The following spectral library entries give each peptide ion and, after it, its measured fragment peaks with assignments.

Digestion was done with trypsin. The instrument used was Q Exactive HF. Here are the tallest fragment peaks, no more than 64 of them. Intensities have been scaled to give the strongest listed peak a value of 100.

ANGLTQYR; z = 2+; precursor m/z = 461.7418
101.07 5 imm. Q
110.07 5
112.09 2 imm. R-NH3
120.08 4
129.10 11
130.09 4
136.08 15 imm. Y
141.07 4
143.12 2
147.11 7
149.04 6
158.09 5 a2
159.08 2
167.05 11
168.08 5 b2-H2O
169.06 7 b2-NH3
173.13 2
175.12 19 y1
183.15 4
186.09 8 b2
210.57 2
210.60 1
223.06 2
225.04 4
225.10 2 b3-H2O
226.08 2 b3-NH3
226.12 1
240.13 4
243.11 5 b3
269.12 2
286.15 3
287.13 2
287.65 5
293.16 2
307.14 2
311.17 10
321.15 2 y2-NH3
331.14 3
338.18 4 y2
341.02 14
343.00 2
343.17 2
359.03 100
360.20 2 y6-H2O++
364.16 10
400.19 3
417.22 6 y7-H2O++
418.23 2
426.21 2
427.19 2
428.20 2
429.09 26
443.23 3
444.22 10
445.12 2
452.72 4
466.24 4 y3
477.25 3
550.26 2 y4-NH3
567.29 22 y4
574.30 9
680.38 2 y5
737.39 15 y6
816.39 3
ID confidence: high

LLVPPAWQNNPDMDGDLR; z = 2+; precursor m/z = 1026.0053
126.05 3
159.09 4 imm. W
167.08 1
169.10 3 internal PA
169.13 1 internal VP-CO
175.12 6 y1
183.15 1
195.11 2 internal PP
197.13 1 internal VP
199.18 15 a2
210.02 1
211.14 2
215.14 1
224.04 3
227.17 23 b2
266.15 10 internal PPA
271.18 1 y2-NH3
288.20 49 y2
300.82 1
324.23 2
326.24 1 b3
355.18 2 internal PAW
423.29 1 b4
424.23 3
435.16 1
452.23 5 internal PPAW
460.25 15 y4
483.23 2 internal PAWQ
575.28 1 y5
580.28 3
597.29 1
649.29 2
677.30 1
678.40 1
694.32 3
706.32 11 y6
763.34 1
791.34 2
806.84 1
808.37 5
814.86 7 y14++
821.34 2 y7
854.87 5 y15-NH3++
863.38 100 y15++
918.39 14 y8
1008.54 1
1020.45 5
1032.42 4
1033.44 2
1146.48 8 y10
1148.50 2
1257.51 4 y11-NH3
1266.53 6
1267.52 5
1274.55 5 y11
1275.52 4
1418.75 1
1438.57 12
1460.61 5 y12
1461.59 4
1531.63 4
1628.72 8 y14
1725.76 7 y15
1726.75 8
ID confidence: high

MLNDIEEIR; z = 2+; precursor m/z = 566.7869
101.07 10
104.02 10
104.05 39 imm. M
110.07 22
120.08 33
129.10 37
130.09 15
136.08 27
141.07 21
143.12 16
147.11 22
155.12 9
157.13 30
158.09 7 y1-NH3
159.08 18
171.15 8
172.11 36
175.12 56 y1
185.13 24
187.07 23
187.14 18
192.07 22
197.13 9
201.12 17
203.12 14
207.01 13
210.02 13
211.04 16
215.14 11
217.14 100 a2
224.04 41
230.08 7
231.11 8
244.09 33
245.13 18 b2
269.12 13
286.14 9
288.20 32 y2
417.25 18 y3
502.27 19
527.33 52
546.29 24 y4
548.27 12
571.32 13
572.28 14
601.36 8
606.26 11
617.30 10
628.84 11
655.43 20
659.37 31 y5
694.35 9
764.36 11
768.51 21
771.43 10
774.40 20 y6
787.41 12
835.43 17
871.41 11 y7-NH3
884.52 8
888.44 76 y7
899.54 7
1001.53 16 y8
1070.60 11
ID confidence: high

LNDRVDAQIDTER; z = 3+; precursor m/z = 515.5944
101.07 19 imm. Q
104.02 44
110.07 23
112.09 8 imm. R-NH3
120.08 7
129.10 31
130.09 12
136.08 9
147.11 22
158.09 13 y1-NH3
175.12 96 y1
183.11 17
186.02 6
187.07 9 internal DA
187.14 23
190.03 7
192.07 11
197.13 8
200.14 19 a2
210.02 29
224.04 30
228.13 10 b2
269.12 9
287.13 8 y2-NH3
288.20 20
291.05 33
297.18 93
304.16 9 y2
306.18 41
362.71 8
372.18 9
401.21 10
405.21 68 y3
408.21 6
497.29 11
498.08 6
498.27 31
508.94 7
520.23 100 y4
593.30 8 y10-NH3++
600.27 14
601.81 10 y10++
633.32 61 y5
650.81 9 y11-NH3++
659.33 15 y11++
671.31 8
696.33 9 b6-NH3
699.31 9
707.83 37 y12-NH3++
713.36 45 b6
716.34 38 y12++
717.33 9
741.42 7
744.35 15 y6-NH3
756.41 8
761.37 7 y6
784.39 31 b7
786.38 8
799.36 8
801.43 11
804.42 8
815.42 13
884.46 12 a8
912.45 38 b8
ID confidence: high